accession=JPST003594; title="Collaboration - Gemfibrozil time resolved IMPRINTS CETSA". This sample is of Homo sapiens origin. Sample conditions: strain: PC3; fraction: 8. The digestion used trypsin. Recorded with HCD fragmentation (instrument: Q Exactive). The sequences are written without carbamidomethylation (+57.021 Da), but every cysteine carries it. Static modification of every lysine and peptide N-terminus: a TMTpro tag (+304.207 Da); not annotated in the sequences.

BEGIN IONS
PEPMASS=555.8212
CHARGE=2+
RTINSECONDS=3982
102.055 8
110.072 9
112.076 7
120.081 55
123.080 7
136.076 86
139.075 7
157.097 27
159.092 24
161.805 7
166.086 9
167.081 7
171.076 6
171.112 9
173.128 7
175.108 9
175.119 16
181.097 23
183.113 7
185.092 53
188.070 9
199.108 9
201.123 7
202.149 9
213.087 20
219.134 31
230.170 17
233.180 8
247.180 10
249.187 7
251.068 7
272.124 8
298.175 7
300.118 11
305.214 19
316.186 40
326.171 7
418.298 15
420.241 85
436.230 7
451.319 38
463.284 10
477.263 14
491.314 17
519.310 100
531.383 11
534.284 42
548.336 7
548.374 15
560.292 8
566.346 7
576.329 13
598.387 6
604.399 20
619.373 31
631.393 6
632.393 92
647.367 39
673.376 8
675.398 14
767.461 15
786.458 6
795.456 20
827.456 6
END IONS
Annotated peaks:
  519.310 b2
  632.393 b3
  136.076 imm. Y
  420.241 b1
  316.186 y3
  219.134 y2
  604.399 a3
  795.456 b4
  305.214 tag ion
  491.314 a2
  767.461 a4
  298.175 y3-H2O
  201.123 y2-H2O
Potential peptides:
- DVLYPSL (confidence 95%)
Modified residues: only the fixed ones
Elemental formula: C46[13C]7H84N8[15N]2O15
Error: -1.3 ppm
Bonds covered: 5 of 6
Precursor neutral mass: 1109.628 Da
Cleavage: one end was not made by the enzyme
Order taken from the database: S6-L7